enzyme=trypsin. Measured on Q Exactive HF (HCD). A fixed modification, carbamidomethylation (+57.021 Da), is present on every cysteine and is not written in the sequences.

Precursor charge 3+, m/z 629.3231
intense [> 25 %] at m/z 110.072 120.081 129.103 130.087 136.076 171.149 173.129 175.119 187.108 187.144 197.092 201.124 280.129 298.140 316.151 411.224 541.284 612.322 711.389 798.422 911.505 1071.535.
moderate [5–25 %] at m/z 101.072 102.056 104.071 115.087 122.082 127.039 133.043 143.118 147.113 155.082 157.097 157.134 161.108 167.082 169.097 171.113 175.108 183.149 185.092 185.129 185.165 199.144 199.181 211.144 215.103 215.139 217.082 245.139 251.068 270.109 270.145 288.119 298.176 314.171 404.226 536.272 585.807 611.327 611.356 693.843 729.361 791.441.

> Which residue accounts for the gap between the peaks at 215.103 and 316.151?
That is a gap of 101.048, so it matches threonine (T) (residue mass 101.048).

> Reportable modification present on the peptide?
Yes - acetylation on the N-terminus.

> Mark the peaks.
* 101.072 = imm. Q
* 110.072 = imm. H
* 133.043 = imm. C(cam)
* 143.118 = internal-VA-CO
* 157.134 = internal-LA-CO
* 171.113 = internal-VA
* 173.129 = internal-LS-CO
* 175.119 = y_1
* 185.129 = internal-LA
* 187.108 = a_2
* 187.144 = internal-TL-CO
* 197.092 = b_2-H2O
* 201.124 = internal-LS
* 215.103 = b_2
* 215.139 = internal-TL
* 217.082 = internal-TD
* 270.109 = internal-ATD-H2O
* 288.119 = internal-ATD
* 298.140 = b_3-H2O
* 316.151 = b_3
* 404.226 = y_3
* 411.224 = b_4-H2O
* 536.272 = y_9^2+
* 541.284 = y_4
* 585.807 = y_10^2+
* 612.322 = y_5
* 693.843 = y_12^2+
* 711.389 = y_6
* 729.361 = y_13^2+
* 798.422 = y_7
* 911.505 = y_8
* 1071.535 = y_9

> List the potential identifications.
(ac)-ATTLATDVCLSVAHQTR
Confidence: 0.99
Next best: n/a

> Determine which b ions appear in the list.
b2 and b3.

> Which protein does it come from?
Serpin domain-containing protein (LOC100415825, A0A3B6TLW2, Triticum aestivum), residues 2 to 18 (shared; other genes: 2).

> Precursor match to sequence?
The error is +5.9 ppm, given a calculated m/z of 629.3194.

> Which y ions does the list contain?
y1, y3, y4, y5, y6, y7, y8, y9, y10, y12 and y13.